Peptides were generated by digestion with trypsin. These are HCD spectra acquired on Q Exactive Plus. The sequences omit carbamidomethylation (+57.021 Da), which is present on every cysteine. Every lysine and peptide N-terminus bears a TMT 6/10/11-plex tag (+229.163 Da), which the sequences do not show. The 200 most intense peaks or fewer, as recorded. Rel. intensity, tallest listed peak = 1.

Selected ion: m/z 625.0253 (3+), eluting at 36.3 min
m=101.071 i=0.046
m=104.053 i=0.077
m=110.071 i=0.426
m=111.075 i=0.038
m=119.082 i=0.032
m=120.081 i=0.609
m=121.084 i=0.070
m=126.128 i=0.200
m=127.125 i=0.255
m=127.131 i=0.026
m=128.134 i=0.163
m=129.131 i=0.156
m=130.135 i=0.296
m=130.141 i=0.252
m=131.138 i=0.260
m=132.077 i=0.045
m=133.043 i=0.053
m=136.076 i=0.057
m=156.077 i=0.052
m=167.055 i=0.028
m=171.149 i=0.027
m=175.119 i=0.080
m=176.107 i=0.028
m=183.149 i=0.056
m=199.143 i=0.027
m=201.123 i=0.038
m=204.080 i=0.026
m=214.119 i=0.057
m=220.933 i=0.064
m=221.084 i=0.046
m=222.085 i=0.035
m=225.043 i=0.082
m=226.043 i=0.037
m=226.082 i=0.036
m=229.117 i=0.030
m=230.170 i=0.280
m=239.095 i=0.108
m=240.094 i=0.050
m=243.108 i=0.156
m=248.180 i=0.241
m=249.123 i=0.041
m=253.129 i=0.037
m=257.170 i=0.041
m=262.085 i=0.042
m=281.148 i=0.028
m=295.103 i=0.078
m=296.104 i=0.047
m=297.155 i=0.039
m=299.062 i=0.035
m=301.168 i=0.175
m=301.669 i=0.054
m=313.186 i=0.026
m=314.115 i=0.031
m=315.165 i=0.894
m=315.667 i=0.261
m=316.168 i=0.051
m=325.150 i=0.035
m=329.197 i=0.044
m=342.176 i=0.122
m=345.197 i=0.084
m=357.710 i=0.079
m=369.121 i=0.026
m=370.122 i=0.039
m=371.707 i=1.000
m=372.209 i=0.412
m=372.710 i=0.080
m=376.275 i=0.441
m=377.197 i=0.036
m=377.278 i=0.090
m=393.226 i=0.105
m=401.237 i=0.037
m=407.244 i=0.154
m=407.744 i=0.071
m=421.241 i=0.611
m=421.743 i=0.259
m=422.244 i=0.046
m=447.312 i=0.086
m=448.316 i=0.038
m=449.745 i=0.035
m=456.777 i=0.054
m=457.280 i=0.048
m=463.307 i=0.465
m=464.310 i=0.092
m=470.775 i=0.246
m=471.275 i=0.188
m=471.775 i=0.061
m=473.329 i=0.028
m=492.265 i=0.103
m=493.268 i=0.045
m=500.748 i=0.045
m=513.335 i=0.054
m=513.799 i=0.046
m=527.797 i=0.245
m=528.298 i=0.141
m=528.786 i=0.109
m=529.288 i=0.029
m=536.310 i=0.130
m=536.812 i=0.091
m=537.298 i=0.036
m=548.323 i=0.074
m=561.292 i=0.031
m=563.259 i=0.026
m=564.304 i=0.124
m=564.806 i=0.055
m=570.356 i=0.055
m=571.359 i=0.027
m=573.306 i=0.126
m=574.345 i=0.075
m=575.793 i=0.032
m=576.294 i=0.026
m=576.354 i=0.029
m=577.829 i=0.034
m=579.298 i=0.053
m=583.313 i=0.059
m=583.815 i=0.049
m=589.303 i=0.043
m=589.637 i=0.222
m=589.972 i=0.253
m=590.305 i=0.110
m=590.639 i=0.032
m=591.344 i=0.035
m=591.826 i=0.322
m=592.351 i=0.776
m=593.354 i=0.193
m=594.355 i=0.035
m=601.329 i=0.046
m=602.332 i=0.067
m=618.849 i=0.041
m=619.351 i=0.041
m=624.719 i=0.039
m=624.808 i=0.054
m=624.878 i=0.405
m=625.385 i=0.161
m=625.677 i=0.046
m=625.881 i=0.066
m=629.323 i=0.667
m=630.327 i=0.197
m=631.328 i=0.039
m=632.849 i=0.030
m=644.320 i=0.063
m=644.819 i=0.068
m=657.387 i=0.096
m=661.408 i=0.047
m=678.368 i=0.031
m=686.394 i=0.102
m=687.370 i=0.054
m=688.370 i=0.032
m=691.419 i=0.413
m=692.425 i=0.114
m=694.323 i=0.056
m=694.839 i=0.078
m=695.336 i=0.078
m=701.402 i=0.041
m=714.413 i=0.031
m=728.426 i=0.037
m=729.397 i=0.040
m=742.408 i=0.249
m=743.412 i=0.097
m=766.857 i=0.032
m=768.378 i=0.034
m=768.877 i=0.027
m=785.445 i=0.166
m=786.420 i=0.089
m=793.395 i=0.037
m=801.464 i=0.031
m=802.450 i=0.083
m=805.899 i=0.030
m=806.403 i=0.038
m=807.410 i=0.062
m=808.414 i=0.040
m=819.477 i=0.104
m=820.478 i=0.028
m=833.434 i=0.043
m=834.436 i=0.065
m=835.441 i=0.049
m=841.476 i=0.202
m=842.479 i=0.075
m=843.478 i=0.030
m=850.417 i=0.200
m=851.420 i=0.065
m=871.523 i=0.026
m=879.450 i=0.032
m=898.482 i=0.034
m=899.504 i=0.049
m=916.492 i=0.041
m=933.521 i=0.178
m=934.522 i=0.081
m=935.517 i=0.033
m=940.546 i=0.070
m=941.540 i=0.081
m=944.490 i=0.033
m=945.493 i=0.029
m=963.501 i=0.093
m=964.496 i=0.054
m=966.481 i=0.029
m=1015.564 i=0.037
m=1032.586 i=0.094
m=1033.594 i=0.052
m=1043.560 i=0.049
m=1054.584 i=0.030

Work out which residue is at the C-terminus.
Lysine (K)

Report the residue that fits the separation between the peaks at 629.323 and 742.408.
The interval measures 113.085 and matches leucine or isoleucine (L/I), residue mass 113.084.

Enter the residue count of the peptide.
The peptide is 12 residues long.

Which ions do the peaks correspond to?
mz,ion
376.275,y1
463.307,y2
592.351,y3
691.419,y4
819.477,y5
933.521,y6
1032.586,y7
345.197,b1
492.265,b2
629.323,b3
315.165,b3(2+)
742.408,b4
371.707,b4(2+)
841.476,b5
421.241,b5(2+)
940.546,b6
470.775,b6(2+)
1054.584,b7
527.797,b7(2+)
591.826,b8(2+)
574.345,y3-18
801.464,y5-18
802.450,y5-17
401.237,y5-18(2+)
916.492,y6-17
1015.564,y7-17
583.313,b8-17(2+)
632.849,b9-17(2+)
601.329,a3
714.413,a4
171.149,int. VV-28
199.143,int. VV
201.123,int. VE-28
214.119,int. VN
229.117,int. VE
243.108,int. NQ
313.186,int. VVN
342.176,int. VNQ
101.071,Q immonium
110.071,H immonium
120.081,F immonium
230.170,whole tag
126.128,reporter ion
127.125,reporter ion
127.131,reporter ion
128.134,reporter ion
129.131,reporter ion
130.135,reporter ion
130.141,reporter ion
131.138,reporter ion
111.075,H immonium isotope
121.084,F immonium isotope
315.667,b3(2+) isotope
316.168,b3(2+) 2nd isotope
372.209,b4(2+) isotope
372.710,b4(2+) 2nd isotope
377.278,y1 isotope
421.743,b5(2+) isotope
422.244,b5(2+) 2nd isotope
464.310,y2 isotope
471.275,b6(2+) isotope
471.775,b6(2+) 2nd isotope
493.268,b2 isotope
528.298,b7(2+) isotope
583.815,b8-17(2+) isotope
593.354,y3 isotope
594.355,y3 2nd isotope
630.327,b3 isotope
631.328,b3 2nd isotope
692.425,y4 isotope
743.412,b4 isotope
820.478,y5 isotope
842.479,b5 isotope
843.478,b5 2nd isotope
934.522,y6 isotope
935.517,y6 2nd isotope
1033.594,y7 isotope

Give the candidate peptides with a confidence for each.
DFHIVVNQVESK (0.99)

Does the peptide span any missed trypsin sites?
Zero missed sites.

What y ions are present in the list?
y1, y2, y3, y4, y5, y6 and y7.